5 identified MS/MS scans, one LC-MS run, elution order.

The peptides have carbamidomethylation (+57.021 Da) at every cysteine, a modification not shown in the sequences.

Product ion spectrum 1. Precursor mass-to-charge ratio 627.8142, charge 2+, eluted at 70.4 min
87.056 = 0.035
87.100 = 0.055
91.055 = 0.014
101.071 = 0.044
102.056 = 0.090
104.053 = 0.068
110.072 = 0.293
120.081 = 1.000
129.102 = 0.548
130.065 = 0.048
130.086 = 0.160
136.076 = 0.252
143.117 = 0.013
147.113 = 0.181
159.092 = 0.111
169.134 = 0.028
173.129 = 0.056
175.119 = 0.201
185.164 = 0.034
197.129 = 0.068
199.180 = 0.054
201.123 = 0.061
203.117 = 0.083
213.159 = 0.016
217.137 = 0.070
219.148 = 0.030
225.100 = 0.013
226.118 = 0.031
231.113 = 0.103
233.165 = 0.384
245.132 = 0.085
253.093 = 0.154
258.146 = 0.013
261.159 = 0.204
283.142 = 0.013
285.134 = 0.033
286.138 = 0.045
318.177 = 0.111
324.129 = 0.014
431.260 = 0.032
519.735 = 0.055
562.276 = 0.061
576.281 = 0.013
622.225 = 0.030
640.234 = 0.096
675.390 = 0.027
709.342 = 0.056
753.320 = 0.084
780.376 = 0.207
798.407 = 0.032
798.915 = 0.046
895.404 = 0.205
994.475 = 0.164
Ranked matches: {"IFVDAFWNSR": "confident, 99%"}
PTMs: none; Bonds covered: 6 of 9; Taxon: Arabidopsis thaliana; Measured neutral mass: 1253.614 Da
Fragment ions:
87.056: Imm-N
120.081: Imm-F
159.092: Imm-W
175.119: y1
233.165: a2
261.159: b2
286.138: internal VDA
562.276: y4
709.342: y5
780.376: y6
895.404: y7
994.475: y8

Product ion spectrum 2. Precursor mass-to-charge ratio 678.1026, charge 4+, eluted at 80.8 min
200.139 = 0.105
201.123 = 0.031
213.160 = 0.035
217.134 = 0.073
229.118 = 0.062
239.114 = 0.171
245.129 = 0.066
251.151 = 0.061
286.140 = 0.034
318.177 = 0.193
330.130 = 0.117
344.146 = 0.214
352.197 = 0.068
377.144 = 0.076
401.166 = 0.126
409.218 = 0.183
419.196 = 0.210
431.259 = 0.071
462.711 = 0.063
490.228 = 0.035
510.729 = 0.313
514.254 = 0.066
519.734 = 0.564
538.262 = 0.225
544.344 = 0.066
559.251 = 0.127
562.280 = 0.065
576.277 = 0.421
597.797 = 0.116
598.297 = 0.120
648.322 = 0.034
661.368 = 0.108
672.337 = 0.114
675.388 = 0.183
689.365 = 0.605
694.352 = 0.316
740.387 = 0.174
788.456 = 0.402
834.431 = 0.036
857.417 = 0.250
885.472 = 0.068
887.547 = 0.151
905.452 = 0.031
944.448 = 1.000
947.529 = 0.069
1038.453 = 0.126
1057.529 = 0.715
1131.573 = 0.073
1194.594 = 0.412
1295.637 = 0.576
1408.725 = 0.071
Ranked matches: {"AKDFNIVLDDVAITHLSYGVEFSR": "confident, 99%"}
PTMs: none; Bonds covered: 14 of 23; Taxon: Arabidopsis thaliana; Measured neutral mass: 2708.381 Da
Fragment ions:
200.139: b2
201.123: internal LS
213.160: internal IV
229.118: internal LD
239.114: internal TH
251.151: internal HL
286.140: internal DVA
330.130: internal DDV
344.146: internal LDD
352.197: internal ITH
377.144: internal DFN
401.166: internal DDVA
409.218: y3
490.228: internal DFNI
538.262: y4
559.251: b5-NH3
576.277: b5
597.797: y10^2
598.297: y10^2 M+1
648.322: y11^2
661.368: a6
672.337: b6-NH3
689.365: b6
694.352: y6
740.387: y13^2
857.417: y7
944.448: y8
1057.529: y9
1131.573: b10
1194.594: y10
1295.637: y11
1408.725: y12

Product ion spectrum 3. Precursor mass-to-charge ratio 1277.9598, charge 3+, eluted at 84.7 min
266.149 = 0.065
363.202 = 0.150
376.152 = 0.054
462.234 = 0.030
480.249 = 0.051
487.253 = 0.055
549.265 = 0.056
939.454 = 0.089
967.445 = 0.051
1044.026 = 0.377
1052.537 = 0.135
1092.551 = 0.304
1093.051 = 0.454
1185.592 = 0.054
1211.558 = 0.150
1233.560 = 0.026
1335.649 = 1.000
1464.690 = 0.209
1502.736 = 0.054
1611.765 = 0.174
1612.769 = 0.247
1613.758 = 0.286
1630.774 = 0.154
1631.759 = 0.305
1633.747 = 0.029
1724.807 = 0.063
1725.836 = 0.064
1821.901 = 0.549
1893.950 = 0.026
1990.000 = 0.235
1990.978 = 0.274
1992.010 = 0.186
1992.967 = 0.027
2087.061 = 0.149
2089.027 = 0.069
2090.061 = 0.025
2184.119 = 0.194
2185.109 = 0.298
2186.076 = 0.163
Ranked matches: {"QPIGTSAQSDKDYKEPPPAPLFEPGELASWSFWR": "fairly confident, 90%"}
PTMs: none; Bonds covered: 9 of 33; Measured neutral mass: 3830.858 Da
Fragment ions:
266.149: internal PPA
363.202: internal PPPA
480.249: b5-NH3
939.454: y7
967.445: b10-H2O
1044.026: y18^2
1052.537: y8
1092.551: y19^2
1093.051: y19^2 M+1
1211.558: b12-NH3
1335.649: y11
1464.690: y12
1502.736: b14-NH3
1611.765: y13
1612.769: y13 M+1
1630.774: b15-H2O
1631.759: b15-NH3
1821.901: y15
1990.000: y17
1992.967: b19-H2O
2087.061: y18
2184.119: y19
2185.109: y19 M+1

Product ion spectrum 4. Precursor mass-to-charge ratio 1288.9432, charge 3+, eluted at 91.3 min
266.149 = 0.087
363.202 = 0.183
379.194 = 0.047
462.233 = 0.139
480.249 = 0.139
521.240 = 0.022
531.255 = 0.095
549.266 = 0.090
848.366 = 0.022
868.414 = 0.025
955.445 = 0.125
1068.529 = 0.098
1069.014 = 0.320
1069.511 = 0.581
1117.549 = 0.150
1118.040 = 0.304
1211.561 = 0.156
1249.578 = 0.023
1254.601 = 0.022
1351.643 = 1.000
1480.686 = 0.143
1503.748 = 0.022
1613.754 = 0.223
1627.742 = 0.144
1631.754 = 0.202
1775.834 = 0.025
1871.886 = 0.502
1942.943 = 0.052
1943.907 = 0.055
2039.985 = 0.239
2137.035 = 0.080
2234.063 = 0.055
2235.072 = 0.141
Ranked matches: {"[-17.0265]-QPIGTSAQSDKDYKEPPPAPFFEPGELSSWSFWR": "fairly confident, 90%"}
PTMs: cyclisation to pyroglutamate on the N-terminus; Bonds covered: 15 of 33; Taxon: Arabidopsis thaliana; Measured neutral mass: 3863.808 Da
Fragment ions:
266.149: internal PPA
363.202: internal PPPA
379.194: b4
462.233: b5-H2O
480.249: b5
521.240: internal PFFE
549.266: b6-H2O
868.414: y6
955.445: y7
1068.529: y8
1069.014: y18^2
1069.511: y18^2 M+1
1117.549: y19^2
1211.561: b12
1254.601: y10
1351.643: y11
1480.686: y12
1613.754: b15-H2O
1627.742: y13
1631.754: b15
1871.886: y15
1942.943: y16
2039.985: y17
2137.035: y18
2234.063: y19
2235.072: y19 M+1

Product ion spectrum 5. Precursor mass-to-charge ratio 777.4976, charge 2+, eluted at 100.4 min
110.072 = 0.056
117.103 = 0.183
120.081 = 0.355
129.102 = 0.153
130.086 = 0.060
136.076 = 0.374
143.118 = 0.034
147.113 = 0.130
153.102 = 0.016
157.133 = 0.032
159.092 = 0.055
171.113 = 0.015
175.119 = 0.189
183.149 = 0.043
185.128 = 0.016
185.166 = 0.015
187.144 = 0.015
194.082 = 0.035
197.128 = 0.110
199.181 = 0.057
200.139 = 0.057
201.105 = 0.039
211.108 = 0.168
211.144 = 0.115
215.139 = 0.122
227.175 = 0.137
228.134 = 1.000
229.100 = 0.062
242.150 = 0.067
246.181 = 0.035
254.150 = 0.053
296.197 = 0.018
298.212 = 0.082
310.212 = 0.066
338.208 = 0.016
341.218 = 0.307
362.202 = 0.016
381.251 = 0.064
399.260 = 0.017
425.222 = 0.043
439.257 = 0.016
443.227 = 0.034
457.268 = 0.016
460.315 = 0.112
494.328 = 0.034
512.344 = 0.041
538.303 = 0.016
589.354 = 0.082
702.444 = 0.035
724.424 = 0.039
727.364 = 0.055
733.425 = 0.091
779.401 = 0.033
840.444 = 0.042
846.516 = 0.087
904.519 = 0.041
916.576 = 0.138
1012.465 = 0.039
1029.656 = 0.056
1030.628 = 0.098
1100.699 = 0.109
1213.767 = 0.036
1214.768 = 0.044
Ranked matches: {"VQLLALTLLETLVK": "confident, 99%"}
PTMs: none; Bonds covered: 10 of 13; Measured neutral mass: 1552.981 Da
Fragment ions:
129.102: y1-H2O
130.086: y1-NH3
147.113: y1
157.133: internal LA-CO
185.128: internal LA
187.144: internal LT-CO
197.128: internal LT-H2O
199.181: internal LL-CO
200.139: a2
211.108: b2-NH3
215.139: internal LT
227.175: internal LL
228.134: b2
242.150: internal QL
246.181: y2
298.212: internal LLA
341.218: b3
399.260: y7-H2O^2
457.268: internal TLLE
460.315: y4
589.354: y5
702.444: y6
916.576: y8
1029.656: y9
1100.699: y10
1213.767: y11
1214.768: y11 M+1

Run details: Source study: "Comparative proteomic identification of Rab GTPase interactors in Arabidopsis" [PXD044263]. Taxon: Arabidopsis thaliana. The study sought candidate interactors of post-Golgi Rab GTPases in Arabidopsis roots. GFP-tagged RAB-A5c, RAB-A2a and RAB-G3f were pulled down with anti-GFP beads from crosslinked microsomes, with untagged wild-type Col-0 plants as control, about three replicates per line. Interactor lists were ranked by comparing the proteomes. Experimental condition: strain: Col-0; material: roots; treatment: naphthyl acetic acid; dose: 5 µM; time: 3 days after treatment (17 days growth); medium: 0.3x Murashige and Skoog, 1% sucrose, liquid; extract: anti-GFP co-immunoprecipitation of crosslinked microsomes. The proteins underwent trypsin digestion. Note that the instrument was Q Exactive.